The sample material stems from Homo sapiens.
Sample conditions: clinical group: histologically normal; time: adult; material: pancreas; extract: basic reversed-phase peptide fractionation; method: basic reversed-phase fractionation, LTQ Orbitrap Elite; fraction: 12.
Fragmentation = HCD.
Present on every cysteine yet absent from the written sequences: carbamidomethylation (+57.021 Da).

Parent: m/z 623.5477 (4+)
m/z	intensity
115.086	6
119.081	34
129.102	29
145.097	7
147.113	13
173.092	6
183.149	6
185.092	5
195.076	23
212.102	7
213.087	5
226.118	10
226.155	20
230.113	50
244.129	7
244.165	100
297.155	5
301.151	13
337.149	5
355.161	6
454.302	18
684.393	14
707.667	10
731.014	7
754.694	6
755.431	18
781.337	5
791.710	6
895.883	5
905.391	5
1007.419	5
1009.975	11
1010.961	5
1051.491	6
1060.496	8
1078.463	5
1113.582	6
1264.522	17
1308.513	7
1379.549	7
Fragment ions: 147.11 y1; 244.17 y2; 454.30 y4; 684.39 y6; 755.43 y7; 1113.58 y10; 1009.98 y19(2+); 1060.50 y20(2+); 731.01 y21(3+); 754.69 y22(3+); 230.11 b2; 301.15 b3; 129.10 y1-H2O; 226.16 y2-H2O; 1051.49 y20-H2O(2+); 212.10 b2-H2O; 213.09 b2-NH3; 355.16 b4-NH3; 895.88 b18-NH3(2+); 145.10 int. AT-CO; 173.09 int. AT; 244.13 int. DK
Shortlist:
* TQAATASSRN(deam)SCAADDKATEPLPK (confidence 90%)
Calculated monoisotopic mass: 2490.1656 Da | Mass error: -1.6 ppm | Intensity explained: 69% | Bonds covered: 10 of 23 | Protein's organism: Homo sapiens